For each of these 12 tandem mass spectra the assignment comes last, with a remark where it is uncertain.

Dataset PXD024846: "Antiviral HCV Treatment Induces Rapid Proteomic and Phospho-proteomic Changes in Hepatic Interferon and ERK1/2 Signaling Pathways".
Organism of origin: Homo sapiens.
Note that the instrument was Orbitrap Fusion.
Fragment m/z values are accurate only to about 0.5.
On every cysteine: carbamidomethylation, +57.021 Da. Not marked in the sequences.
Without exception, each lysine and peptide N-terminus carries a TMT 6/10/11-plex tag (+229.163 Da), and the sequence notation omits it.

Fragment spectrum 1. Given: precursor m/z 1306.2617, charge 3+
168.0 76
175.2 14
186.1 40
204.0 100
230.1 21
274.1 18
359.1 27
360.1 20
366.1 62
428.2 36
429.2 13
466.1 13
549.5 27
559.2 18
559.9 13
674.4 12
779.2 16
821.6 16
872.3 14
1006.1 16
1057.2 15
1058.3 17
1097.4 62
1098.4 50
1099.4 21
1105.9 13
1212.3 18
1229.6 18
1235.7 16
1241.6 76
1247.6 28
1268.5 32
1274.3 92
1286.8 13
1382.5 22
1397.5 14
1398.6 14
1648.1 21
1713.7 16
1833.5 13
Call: no confident match

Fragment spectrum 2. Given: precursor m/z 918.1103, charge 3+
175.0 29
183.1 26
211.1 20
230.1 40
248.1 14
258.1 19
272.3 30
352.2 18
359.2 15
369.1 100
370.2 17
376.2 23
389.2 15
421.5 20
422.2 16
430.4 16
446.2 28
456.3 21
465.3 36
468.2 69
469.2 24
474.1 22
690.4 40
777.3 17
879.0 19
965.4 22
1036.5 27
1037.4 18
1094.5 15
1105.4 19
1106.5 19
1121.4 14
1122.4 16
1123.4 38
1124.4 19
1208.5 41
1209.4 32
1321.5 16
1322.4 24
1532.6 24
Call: ESPFSTSASPLLSGS[Phospho]QHFDVPPR
Match confidence: 0.75
Not ruled out: ESPFSTSASPLLS[Phospho]GSQHFDVPPR (0.20)
Same sequence; the site is what is uncertain.
Organism: Homo sapiens
Interpreted peaks (first sequence): y1 175.0; y3 369.1; y4 468.2; y12+++ 474.1; y13 1532.6; b1 359.2; b2 446.2; b4 690.4; b5 777.3; b5++ 389.2; b7 965.4; b8 1036.5; b9 1123.4; y3-NH3 352.2; y12-H3PO4 1321.5; b9-NH3 1106.5; b19-H3PO4++ 1094.5; b3++ or y2 272.3; y20++ or b9-H2O 1105.4; y3 iso1 370.2; y4 iso1 469.2; b8 iso1 1037.4; b9 iso1 1124.4

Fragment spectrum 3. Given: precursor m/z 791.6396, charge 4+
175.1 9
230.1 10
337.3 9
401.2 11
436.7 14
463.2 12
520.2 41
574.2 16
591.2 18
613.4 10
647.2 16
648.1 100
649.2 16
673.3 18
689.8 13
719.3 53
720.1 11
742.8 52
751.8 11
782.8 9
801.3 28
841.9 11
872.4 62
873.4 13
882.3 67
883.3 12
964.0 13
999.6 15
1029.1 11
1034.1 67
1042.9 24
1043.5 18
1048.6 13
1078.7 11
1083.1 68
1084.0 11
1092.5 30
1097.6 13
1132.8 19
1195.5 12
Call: SLGSVQAPS[Phospho]YGARPVSSAASVYAGAGGSGSR
Match confidence: 0.40
Not ruled out: SLGSVQAPSYGARPVS[Phospho]SAASVYAGAGGSGSR (0.35); SLGSVQAPSYGARPVSS[Phospho]AASVYAGAGGSGSR (0.25)
Same sequence; the site is what is uncertain.
Organism: Homo sapiens
Interpreted peaks (first sequence): y1 175.1; y5 463.2; y6 520.2; y7 591.2; y8 648.1; y9 719.3; y10 882.3; y17++ 742.8; b4 574.2; b5 673.3; b5++ 337.3; b6 801.3; b6++ 401.2; b7 872.4; b7++ 436.7; b19++ 1048.6; y24-H3PO4++ 1097.6; b15-H3PO4++ 841.9; b18-H3PO4++ 964.0; b19-H3PO4++ 999.6; b20-H3PO4++ 1042.9; b20-H2O++ 1083.1; b21-H3PO4++ or b20++ 1092.5; y9 iso1 720.1; b7 iso1 873.4; y10 iso1 883.3

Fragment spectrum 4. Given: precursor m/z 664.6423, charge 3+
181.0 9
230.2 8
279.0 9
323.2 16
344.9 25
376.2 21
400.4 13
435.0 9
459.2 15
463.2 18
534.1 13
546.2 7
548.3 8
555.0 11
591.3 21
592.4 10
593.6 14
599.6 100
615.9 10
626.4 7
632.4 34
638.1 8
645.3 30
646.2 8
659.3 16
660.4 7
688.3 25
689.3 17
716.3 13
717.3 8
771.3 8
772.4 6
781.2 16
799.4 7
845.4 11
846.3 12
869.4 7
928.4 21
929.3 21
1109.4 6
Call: GGDSIGET[Phospho]PT[Phospho]PGASK
Match confidence: 0.99
Monoisotopic mass: 1990.9056 Da
Mass error: -0.2 ppm
Bonds covered: 10 of 14
Organism: Homo sapiens
Order not fixed by the main ion series: G1-D3, T8-P9, G12-A13
Interpreted peaks: y1 376.2; y2 463.2; y4 591.3; y5++ 344.9; y6 869.4; b3 459.2; b3++ 230.2; b4 546.2; b5 659.3; b6 716.3; b7 845.4; y6-H3PO4 771.3; b8-H3PO4 928.4; y5 or a6 688.3; p-H3PO4+++ 632.4; y4 iso1 592.4; b5 iso1 660.4

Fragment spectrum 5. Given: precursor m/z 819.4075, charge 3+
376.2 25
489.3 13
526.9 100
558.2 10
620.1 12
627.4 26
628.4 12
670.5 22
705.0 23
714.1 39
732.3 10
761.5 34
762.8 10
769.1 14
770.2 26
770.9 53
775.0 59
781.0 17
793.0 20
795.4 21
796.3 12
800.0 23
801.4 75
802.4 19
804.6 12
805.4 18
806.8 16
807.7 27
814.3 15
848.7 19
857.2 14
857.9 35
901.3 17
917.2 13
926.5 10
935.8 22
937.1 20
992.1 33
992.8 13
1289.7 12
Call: RTESAYDWTSLSSSS[Phospho]IK
Match confidence: 0.55
Not ruled out: RTESAYDWTSLSS[Phospho]SSIK (0.15); RTESAYDWTSLSSS[Phospho]SIK (0.15); RTESAYDWTSLS[Phospho]SSSIK (0.10)
Same sequence; the site is what is uncertain.
Organism: Homo sapiens
Interpreted peaks (first sequence): y1 376.2; y2 489.3; y6 917.2; b7++ 526.9; b8++ 620.1; b9++ 670.5; b10++ 714.1; b11++ 770.9; b12++ 814.3; b14++ 901.3; y3-H3PO4 558.2; y5-H3PO4 732.3; y12-H3PO4++ 793.0; b10-H2O++ 705.0; b11-H2O++ 761.5; b15-H3PO4++ 935.8; b16-H3PO4++ 992.1

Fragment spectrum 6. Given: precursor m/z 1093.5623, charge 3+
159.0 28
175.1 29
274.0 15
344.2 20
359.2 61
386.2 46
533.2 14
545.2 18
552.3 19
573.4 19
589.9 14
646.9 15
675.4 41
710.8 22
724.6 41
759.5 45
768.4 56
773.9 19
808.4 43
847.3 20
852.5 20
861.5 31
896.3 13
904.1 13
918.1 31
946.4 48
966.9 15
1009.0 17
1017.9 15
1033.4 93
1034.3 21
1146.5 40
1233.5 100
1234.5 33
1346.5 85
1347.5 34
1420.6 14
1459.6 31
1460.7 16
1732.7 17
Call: RPSLQGNT[Phospho]LGGGVSWLLSLSGSQEADALR
Match confidence: 0.60
Not ruled out: RPS[Phospho]LQGNTLGGGVSWLLSLSGSQEADALR (0.35)
Same sequence; the site is what is uncertain.
Organism: Homo sapiens
Interpreted peaks (first sequence): y1 175.1; y3 359.2; y5 545.2; y9 946.4; y10 1033.4; y11 1146.5; y12 1233.5; y13 1346.5; y14 1459.6; y16 1732.7; b1 386.2; b13++ 773.9; b16++ 966.9; b3-H2O 552.3; b8-H3PO4++ 533.2; b9-H3PO4++ 589.9; b11-H3PO4++ 646.9; b12-H3PO4++ 675.4; b14-H3PO4++ 768.4; b14-H2O++ 808.4; b15-H3PO4++ 861.5; b16-H3PO4++ 918.1; b18-H3PO4++ 1017.9; b12++ or b13-H3PO4++ 724.6; W immonium 159.0; y10 iso1 1034.3; y13 iso1 1347.5

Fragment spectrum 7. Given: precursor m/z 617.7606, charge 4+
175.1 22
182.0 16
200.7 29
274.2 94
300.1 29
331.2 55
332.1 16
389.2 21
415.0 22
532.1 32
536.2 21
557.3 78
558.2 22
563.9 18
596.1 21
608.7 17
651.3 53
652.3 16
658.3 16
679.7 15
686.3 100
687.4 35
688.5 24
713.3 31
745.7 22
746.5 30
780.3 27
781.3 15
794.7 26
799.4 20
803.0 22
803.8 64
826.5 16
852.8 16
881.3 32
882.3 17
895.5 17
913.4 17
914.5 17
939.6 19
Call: TPEELDDS[Phospho]DFETEDFDVR
Match confidence: 0.95
Monoisotopic mass: 2467.0155 Da
Mass error: -0.9 ppm
Bonds covered: 12 of 17
Organism: Homo sapiens
Order not fixed by the main ion series: P2-E3, D7-E11
Interpreted peaks: y1 175.1; y2 274.2; y3 389.2; y4 536.2; y5 651.3; y6 780.3; y7 881.3; b1 331.2; b3 557.3; b4 686.3; b5 799.4; b6 914.5; b11++ 794.7; a4 658.3; b3 iso1 558.2; y5 iso1 652.3; b4 iso1 687.4; y6 iso1 781.3; y7 iso1 882.3

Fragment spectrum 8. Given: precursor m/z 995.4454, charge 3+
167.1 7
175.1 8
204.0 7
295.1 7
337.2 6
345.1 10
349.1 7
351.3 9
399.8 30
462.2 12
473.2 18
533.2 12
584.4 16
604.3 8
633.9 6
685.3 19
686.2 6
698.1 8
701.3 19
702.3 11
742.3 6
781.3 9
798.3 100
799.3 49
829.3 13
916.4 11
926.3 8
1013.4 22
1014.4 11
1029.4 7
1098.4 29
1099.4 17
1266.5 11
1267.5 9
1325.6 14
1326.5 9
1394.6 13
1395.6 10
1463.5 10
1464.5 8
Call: DQPDGSSLS[Phospho]PAQS[Phospho]PSQSQPPAASSLR
Match confidence: 0.90
Not ruled out: DQPDGSSLS[Phospho]PAQSPS[Phospho]QSQPPAASSLR (0.05)
Same sequence; the site is what is uncertain.
Monoisotopic mass: 2983.3164 Da
Mass error: -0.7 ppm
Bonds covered: 15 of 25
Organism: Homo sapiens
Order not fixed by the main ion series: P3-D4, L8-S13, P14-Q16, S23-L25
Interpreted peaks (first sequence): y1 175.1; y4 462.2; y5 533.2; y6 604.3; y7 701.3; y7++ 351.3; y8 798.3; y8++ 399.8; y9 926.3; y10 1013.4; y13 1325.6; b1 345.1; b2 473.2; b4 685.3; b5 742.3; b6 829.3; b7 916.4; b9-H3PO4 1098.4; b11-H3PO4 1266.5; b11-H3PO4++ 633.9; b13-H3PO4++ or y8-NH3 781.3; b12-H3PO4 or y14-H3PO4 1394.6; b4 iso1 686.2; y7 iso1 702.3; y8 iso1 799.3; y10 iso1 1014.4; b9-H3PO4 iso1 1099.4; b11-H3PO4 iso1 1267.5; y13 iso1 1326.5

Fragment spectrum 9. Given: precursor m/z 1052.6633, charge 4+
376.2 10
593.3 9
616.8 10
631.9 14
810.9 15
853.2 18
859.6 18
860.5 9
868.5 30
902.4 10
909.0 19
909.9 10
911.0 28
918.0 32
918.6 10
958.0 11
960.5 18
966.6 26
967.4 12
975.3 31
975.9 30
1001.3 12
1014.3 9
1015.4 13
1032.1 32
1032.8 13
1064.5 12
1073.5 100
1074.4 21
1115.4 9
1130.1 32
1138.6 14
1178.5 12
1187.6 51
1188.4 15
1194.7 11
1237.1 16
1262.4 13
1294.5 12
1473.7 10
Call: FSEM[Oxidation]M[Oxidation]NNM[Oxidation]GGDEDVDLPEVDGADDDSQDS[Phospho]DDEK
Match confidence: 0.90
Not ruled out: FSEM[Oxidation]M[Oxidation]NNM[Oxidation]GGDEDVDLPEVDGADDDS[Phospho]QDSDDEK (0.05)
Same sequence; the site is what is uncertain.
Monoisotopic mass: 4206.6278 Da
Mass error: -0.9 ppm
Bonds covered: 14 of 32
Organism: Homo sapiens
Order not fixed by the main ion series: F1-E3, M4-N6, G9-E12, P17-E18, D20-D25, S26-D28, S29-E32
Interpreted peaks (first sequence): y1 376.2; y5 902.4; y8++ 616.8; y14++ 911.0; y15++ 960.5; y17++ 1073.5; y18++ 1130.1; y19++ 1187.6; y20++ 1237.1; y21++ 1294.5; y25++ 1473.7; b3 593.3; b6 1001.3; b7 1115.4; b8 1262.4; b8++ 631.9; b12++ 810.9; b13++ 868.5; b14++ 918.0; b16++ 1032.1; b19++ 1194.7; y16-H3PO4++ 975.9; y17-H2O++ 1064.5; y19-H3PO4++ 1138.6; y19-H2O++ 1178.5

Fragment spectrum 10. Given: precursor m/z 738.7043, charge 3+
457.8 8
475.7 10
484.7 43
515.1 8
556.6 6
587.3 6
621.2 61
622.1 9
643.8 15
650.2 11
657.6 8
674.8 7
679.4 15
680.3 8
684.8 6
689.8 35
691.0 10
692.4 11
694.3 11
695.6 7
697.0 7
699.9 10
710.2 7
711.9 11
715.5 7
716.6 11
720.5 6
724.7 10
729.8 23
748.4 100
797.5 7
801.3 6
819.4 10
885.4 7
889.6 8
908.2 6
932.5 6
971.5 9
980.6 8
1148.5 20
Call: EFDPTITDASLSLPS[Phospho]RR
Match confidence: 0.40
Not ruled out: EFDPTITDAS[Phospho]LSLPSRR (0.35); EFDPTITDASLS[Phospho]LPSRR (0.25)
Same sequence; the site is what is uncertain.
Organism: Homo sapiens
Interpreted peaks (first sequence): y14++ 797.5; b3 621.2; b5 819.4; b6 932.5; b8 1148.5; b11++ 710.2; y9-H3PO4++ 484.7; y13-H3PO4++ 699.9; b16-H3PO4++ 971.5; y12-NH3++ or y12-H2O++ 689.8; y14-H3PO4++ or y13++ 748.4; b3 iso1 622.1

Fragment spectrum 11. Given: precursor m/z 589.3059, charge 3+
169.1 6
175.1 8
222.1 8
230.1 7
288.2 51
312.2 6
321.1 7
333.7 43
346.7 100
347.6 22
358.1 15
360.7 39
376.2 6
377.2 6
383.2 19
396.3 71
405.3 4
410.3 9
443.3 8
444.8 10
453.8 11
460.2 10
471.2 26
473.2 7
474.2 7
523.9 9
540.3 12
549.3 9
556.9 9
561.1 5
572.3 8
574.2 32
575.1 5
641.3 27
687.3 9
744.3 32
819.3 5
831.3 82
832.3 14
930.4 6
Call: QITS[Phospho]PVSGINGDIR
Match confidence: 0.95
Monoisotopic mass: 1764.8974 Da
Mass error: -0.9 ppm
Bonds covered: 11 of 13
Organism: Homo sapiens
Order not fixed by the main ion series: S4-P5, G11-D12
Interpreted peaks: y1 175.1; y2 288.2; y4 460.2; y5 574.2; y6 687.3; y7 744.3; y8 831.3; y9 930.4; b1 358.1; b2 471.2; b3 572.3; b8++ 540.3; b4-H3PO4 641.3; b4-H3PO4++ 321.1; b5-NH3 819.3; a2 443.3; p-H3PO4+++ 556.9; y5 iso1 575.1; y8 iso1 832.3

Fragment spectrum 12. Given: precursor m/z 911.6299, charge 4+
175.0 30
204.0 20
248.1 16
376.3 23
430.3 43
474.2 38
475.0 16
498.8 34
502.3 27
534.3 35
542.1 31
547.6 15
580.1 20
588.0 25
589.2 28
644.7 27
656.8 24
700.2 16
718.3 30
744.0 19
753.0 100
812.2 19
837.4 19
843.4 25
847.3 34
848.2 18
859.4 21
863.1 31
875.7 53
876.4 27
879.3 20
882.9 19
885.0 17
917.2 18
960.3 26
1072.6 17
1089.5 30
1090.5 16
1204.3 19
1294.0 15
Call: RTEQDHYETDYTTGGES[Phospho]CDELEEDWIR
Match confidence: 0.60
Not ruled out: RTEQDHYETDYTT[Phospho]GGESCDELEEDWIR (0.20); RTEQDHYETDYT[Phospho]TGGESCDELEEDWIR (0.15)
Same sequence; the site is what is uncertain.
Organism: Homo sapiens
Interpreted peaks (first sequence): y1 175.0; y3 474.2; y4 589.2; y5 718.3; y6 847.3; y7 960.3; y8 1089.5; b5++ 430.3; b6++ 498.8; b7++ 580.1; b8++ 644.7; b10++ 753.0; b12++ 885.0; y5-H2O 700.2; b20-H3PO4++ 1294.0; b5 or y13++ 859.4; y14-NH3++ or y14-H2O++ 879.3; y3 iso1 475.0; y6 iso1 848.2; y8 iso1 1090.5